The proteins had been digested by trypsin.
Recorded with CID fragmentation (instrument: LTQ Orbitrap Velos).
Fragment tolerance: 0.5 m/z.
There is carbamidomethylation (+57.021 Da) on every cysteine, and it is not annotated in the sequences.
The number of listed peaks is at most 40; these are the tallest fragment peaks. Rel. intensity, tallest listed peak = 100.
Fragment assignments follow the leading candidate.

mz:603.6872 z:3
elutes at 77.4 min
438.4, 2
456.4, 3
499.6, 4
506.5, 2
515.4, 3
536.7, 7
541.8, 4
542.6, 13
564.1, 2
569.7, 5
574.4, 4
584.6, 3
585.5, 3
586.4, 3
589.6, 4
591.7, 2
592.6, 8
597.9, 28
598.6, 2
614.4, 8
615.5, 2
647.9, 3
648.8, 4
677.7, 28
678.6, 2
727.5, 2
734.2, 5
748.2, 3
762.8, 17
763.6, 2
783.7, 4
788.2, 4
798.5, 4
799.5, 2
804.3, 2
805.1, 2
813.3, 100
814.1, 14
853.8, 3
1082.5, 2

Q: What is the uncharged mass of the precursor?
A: 1808.040 Da, where the mass equals 3 times (m/z − 1.00728).

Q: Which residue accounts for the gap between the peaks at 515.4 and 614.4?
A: For a gap of 99.0, the match is valine (V), with residue mass 99.1.

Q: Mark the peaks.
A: 515.4 = y5, 614.4 = y6 +V, 727.5 = y7 +L, 798.5 = y8 +A, 499.6 = y10(2+) +AK, 564.1 = y11(2+) +E, 592.6 = y12(2+) +G, 677.7 = y14(2+) +GL, 734.2 = y15(2+) +L, 762.8 = y16(2+) +G, 813.3 = y17(2+) +T, 456.4 = b5, 506.5 = b11(2+), 1082.5 = b12 +A, 748.2 = b16(2+), 783.7 = b17(2+) +A, 597.9 = prec-18(3+), 615.5 = y6 iso1, 799.5 = y8 iso1

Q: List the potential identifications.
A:
- AITGLGLGEAKALVEAAPK (99%)